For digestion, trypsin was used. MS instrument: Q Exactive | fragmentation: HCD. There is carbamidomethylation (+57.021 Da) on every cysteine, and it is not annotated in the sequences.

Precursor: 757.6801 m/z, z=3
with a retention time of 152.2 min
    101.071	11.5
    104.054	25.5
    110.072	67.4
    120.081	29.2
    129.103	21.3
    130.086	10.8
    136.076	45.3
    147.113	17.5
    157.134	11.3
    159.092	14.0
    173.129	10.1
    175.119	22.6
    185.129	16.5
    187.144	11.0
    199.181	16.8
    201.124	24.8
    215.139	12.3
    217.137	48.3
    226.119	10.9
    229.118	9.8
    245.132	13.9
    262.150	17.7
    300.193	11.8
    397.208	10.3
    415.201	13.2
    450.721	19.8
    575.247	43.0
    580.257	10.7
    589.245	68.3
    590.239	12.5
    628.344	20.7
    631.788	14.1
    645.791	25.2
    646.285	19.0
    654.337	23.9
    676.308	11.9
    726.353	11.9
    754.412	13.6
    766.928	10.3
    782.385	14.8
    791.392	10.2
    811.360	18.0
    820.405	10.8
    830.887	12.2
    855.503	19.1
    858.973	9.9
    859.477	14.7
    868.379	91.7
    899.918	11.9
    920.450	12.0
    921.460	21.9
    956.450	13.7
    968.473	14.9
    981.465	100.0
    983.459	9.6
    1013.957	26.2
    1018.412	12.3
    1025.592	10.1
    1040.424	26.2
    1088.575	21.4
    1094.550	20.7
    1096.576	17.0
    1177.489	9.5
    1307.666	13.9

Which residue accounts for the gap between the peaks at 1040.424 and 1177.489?
Gap of 137.065 observed, consistent with residue mass 137.059 for histidine (H).

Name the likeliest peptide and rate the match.
#1 MLDGGHGAWDHLLGGFESESR (99%)

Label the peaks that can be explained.
y1+ 175.119
y2+ 262.150
y7+ 811.360
y8+ 868.379
y9+ 981.465
y10+ 1094.550
y15++ 830.887
y18++ 956.450
y19++ 1013.957
y19+++ 676.308
b2+ 245.132
b10+ 1040.424
b11+ 1177.489
b11++ 589.245
b12++ 645.791
y5-NH3+ 590.239
a2+ 217.137
int(LD-CO) 201.124
int(LD) 229.118
immonium M 104.054
immonium H 110.072
immonium F 120.081
immonium W 159.092